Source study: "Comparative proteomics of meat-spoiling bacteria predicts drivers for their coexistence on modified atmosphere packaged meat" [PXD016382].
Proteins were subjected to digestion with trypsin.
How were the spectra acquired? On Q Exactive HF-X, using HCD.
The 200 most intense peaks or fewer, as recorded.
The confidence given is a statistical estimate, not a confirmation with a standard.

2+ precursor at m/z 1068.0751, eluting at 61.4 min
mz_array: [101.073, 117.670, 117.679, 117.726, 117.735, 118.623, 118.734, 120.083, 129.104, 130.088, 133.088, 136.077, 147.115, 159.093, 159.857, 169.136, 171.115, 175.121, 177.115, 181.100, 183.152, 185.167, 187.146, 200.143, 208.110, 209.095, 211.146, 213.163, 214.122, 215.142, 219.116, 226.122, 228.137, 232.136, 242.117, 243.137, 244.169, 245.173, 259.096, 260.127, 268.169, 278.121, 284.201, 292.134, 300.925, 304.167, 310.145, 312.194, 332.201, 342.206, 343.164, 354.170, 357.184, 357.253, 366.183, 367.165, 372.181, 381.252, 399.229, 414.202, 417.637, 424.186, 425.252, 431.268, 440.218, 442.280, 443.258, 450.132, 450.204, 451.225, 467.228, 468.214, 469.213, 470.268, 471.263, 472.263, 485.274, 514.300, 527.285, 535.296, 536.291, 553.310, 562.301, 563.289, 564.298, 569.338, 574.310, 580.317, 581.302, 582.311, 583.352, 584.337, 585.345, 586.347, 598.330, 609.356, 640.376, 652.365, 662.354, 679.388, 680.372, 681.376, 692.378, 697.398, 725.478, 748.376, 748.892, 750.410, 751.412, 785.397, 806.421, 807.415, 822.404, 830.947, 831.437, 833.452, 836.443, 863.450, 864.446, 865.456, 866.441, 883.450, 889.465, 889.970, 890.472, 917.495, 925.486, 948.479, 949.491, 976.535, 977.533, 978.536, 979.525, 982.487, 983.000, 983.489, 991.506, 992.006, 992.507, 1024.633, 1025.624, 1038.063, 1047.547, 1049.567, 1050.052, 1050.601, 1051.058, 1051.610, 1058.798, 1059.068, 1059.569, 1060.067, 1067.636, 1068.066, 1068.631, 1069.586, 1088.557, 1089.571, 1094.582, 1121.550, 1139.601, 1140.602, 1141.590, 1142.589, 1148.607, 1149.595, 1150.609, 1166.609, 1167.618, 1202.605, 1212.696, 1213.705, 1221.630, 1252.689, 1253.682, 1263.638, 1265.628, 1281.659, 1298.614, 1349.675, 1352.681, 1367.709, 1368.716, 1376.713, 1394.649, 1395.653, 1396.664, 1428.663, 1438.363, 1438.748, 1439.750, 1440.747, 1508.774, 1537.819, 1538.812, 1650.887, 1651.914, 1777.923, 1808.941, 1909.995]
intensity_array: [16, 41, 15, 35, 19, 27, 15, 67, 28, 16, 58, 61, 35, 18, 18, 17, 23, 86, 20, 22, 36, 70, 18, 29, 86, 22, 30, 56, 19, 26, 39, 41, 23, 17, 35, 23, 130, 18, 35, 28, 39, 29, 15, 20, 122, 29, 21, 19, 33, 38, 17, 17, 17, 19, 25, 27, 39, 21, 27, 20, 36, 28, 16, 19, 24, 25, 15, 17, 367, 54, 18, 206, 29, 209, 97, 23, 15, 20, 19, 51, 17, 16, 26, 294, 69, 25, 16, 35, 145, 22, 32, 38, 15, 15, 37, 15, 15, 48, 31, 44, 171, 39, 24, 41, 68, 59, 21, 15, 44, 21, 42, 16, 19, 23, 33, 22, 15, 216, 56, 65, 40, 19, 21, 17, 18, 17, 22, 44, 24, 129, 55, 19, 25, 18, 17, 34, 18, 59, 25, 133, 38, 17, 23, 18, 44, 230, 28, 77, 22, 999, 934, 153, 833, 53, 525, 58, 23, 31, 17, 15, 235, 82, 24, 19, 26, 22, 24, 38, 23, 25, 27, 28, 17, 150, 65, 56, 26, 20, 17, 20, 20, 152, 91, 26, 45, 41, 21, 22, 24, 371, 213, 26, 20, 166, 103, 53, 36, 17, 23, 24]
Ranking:
* QPTGTLVADIYLGNQIFER: 99%
Mods: none | Chemical formula: C96H151N25O30 | Calculated monoisotopic mass: 2134.1059 Da | Precursor mass error: +13.9 ppm | Cleavages seen: 15 of 18 | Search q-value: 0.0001 | From protein: NAD kinase (nadK, A0A9Q3SW07) | Residues: 127-145 | Order not fixed by the main ion series: Q1-P2, G4-T5, Q15-I16
Annotation: y1 175.121; y2 304.167; y3 451.225; y5 692.378; y6 806.421; y7 863.450; y8 976.535; y9 1139.601; y10 1252.689; y11 1367.709; y12 1438.748; y13 1537.819; y14 1650.887; y16 1808.941; y17 1909.995; b2 226.122; b6 598.330; b7 697.398; b9 883.450; y11-H2O 1349.675; b2-H2O 208.110; b2-NH3 209.095; b3-NH3 310.145; b4-H2O 366.183; b4-NH3 367.165; b5-H2O 467.228; b5-NH3 468.214; b6-H2O 580.317; b6-NH3 581.302; b7-H2O 679.388; b7-NH3 680.372; b8-H2O 750.410; b8-NH3 751.412; b9-H2O 865.456; b9-NH3 866.441; b10-NH3 979.525; b11-H2O 1141.590; a1 101.073; parent-H2O^2+ 1059.068; parent^2+ 1068.066; int VA 171.115; int LV-CO 185.167; int TL-CO 187.146; int LV 213.163; int TL 215.142; int TGT-H2O 242.117; int TGT 260.127; int LVA 284.201; int PTGT 357.184; int LVAD 399.229; int PTGTL 470.268; int PTGTLV 569.338; F immonium 120.083; Y immonium 136.077; b5-NH3 iso1 469.213; b7-NH3 iso1 681.376; y7 iso1 864.446; y8 iso1 977.533; y8 iso2 978.536; parent-H2O^2+ iso1 1059.569; parent-H2O^2+ iso2 1060.067; y9 iso1 1140.602; b11-H2O iso1 1142.589; y10 iso1 1253.682; y11 iso1 1368.716; y12 iso1 1439.750; y12 iso2 1440.747; y13 iso1 1538.812